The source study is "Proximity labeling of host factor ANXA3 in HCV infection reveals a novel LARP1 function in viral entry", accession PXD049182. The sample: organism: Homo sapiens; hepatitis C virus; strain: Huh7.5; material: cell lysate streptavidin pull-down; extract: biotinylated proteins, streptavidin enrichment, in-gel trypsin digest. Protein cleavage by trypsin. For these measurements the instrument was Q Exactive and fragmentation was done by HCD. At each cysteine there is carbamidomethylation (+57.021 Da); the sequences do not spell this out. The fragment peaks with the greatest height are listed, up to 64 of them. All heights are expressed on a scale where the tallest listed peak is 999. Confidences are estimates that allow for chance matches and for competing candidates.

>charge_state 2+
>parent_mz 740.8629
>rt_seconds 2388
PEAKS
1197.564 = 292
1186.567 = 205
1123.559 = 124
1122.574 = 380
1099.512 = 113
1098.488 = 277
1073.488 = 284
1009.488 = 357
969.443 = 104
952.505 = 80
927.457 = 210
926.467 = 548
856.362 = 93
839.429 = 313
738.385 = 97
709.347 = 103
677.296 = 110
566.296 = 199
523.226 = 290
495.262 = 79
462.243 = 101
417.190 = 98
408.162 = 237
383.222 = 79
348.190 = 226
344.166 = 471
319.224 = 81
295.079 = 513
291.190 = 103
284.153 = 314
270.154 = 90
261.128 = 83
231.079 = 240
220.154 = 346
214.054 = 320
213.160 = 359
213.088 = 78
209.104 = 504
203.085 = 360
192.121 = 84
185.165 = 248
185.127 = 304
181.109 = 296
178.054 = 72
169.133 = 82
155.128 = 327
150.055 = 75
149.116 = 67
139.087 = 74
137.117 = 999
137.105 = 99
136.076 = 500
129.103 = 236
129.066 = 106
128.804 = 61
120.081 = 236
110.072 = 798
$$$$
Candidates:
1. M(+15.99)K(+8.01)VELCSFSGYK(+8.01) (confidence 80%)
Observed mass: 1479.711 Da
Peak assignments: 120.081 F immonium, 136.076 Y immonium, 137.117 y1-H2O, 155.128 y1, 220.154 b2-CH4SO, 284.153 b2, 319.224 b3-CH4SO, 383.222 b3, 462.243 y4, 856.362 y7, 969.443 y8, 1098.488 y9, 1197.564 y10